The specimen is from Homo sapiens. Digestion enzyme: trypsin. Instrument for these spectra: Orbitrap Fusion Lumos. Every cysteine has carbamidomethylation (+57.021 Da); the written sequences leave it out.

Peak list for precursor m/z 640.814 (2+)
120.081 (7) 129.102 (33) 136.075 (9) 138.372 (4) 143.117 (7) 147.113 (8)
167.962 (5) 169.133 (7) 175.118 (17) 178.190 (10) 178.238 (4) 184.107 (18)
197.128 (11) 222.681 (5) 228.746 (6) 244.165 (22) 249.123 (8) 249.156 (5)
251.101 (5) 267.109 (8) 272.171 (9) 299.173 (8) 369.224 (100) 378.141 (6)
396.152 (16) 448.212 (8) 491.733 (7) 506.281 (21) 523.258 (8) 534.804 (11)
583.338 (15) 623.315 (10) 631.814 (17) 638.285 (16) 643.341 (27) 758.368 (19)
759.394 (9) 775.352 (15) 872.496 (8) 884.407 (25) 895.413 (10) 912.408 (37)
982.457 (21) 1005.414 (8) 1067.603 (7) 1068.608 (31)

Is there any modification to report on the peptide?
No, none.

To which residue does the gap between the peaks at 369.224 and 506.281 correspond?
The step is 137.057; histidine (H) has residue mass 137.059 and matches it.

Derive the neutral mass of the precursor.
It is 1279.613 Da, since (m/z − 1.00728) × 2 gives that value.

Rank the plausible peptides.
GLQSHDHHPPR
Confidence in the match: secure

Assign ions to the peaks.
a2 at 143.117, y1 at 175.118, y2 at 272.171, b3 at 299.173, y3 at 369.224, y7++ at 448.212, y8++ at 491.733, y4 at 506.281, b5 at 523.258, parent-H2O++ at 631.814, b6 at 638.285, y5 at 643.341, y6 at 758.368, b7 at 775.352, a8 at 884.407, b8 at 912.408, y8 at 982.457

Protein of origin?
Bestrophin-1 (BEST1, O76090), residues 395 to 405.

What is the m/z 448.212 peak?
That peak, m/z 448.212, is y7++: the last 7 residues (HDHHPPR), charge 2+.